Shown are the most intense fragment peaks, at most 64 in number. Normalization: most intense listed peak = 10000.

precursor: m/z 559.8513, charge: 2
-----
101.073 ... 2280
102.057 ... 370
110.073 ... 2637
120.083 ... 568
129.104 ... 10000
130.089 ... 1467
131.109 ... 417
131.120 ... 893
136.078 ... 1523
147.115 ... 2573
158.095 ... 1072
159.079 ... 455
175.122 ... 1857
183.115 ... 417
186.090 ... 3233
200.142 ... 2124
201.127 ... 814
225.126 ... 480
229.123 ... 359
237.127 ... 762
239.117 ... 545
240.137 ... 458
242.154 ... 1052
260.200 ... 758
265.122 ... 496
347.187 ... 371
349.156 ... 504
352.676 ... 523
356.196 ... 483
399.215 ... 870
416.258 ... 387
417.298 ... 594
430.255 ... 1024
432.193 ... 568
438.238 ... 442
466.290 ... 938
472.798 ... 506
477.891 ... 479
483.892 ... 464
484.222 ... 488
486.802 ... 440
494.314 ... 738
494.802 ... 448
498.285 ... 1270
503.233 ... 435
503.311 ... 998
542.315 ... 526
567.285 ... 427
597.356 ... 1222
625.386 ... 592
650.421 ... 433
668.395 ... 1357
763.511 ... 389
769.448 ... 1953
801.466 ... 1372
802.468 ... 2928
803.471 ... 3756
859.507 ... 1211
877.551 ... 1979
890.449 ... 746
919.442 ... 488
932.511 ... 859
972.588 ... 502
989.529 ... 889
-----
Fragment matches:
147.115: y1
260.200: y2
494.314: y4
650.421: y5
763.511: y6
877.551: y7
503.311: y8²⁺
242.154: b2
356.196: b3
625.386: b5
859.507: b7
430.255: b7²⁺
972.588: b8
486.802: b8²⁺
129.104: y1-H2O
130.089: y1-NH3
225.126: b2-NH3
101.073: Q immonium
110.073: H immonium
Top hit: LQNIRPHLK (prob. 99%)
Chemical formula: C50H87N17O12
Calculated monoisotopic mass: 1117.6720 Da
Precursor error: +14.3 ppm
Protein: Endonuclease MutS2 (mutS2, A0AAW8RDT4)
Residues: 68-76
Protein's organism: Carnobacterium divergens
Measured neutral mass: 1117.688 Da

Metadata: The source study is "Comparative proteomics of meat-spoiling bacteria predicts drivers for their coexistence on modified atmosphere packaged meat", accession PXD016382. Recorded for this sample: material: bacterial cells; medium: meat simulation medium; time: exponential growth phase. Digestion: trypsin. These are HCD spectra acquired on Q Exactive HF-X.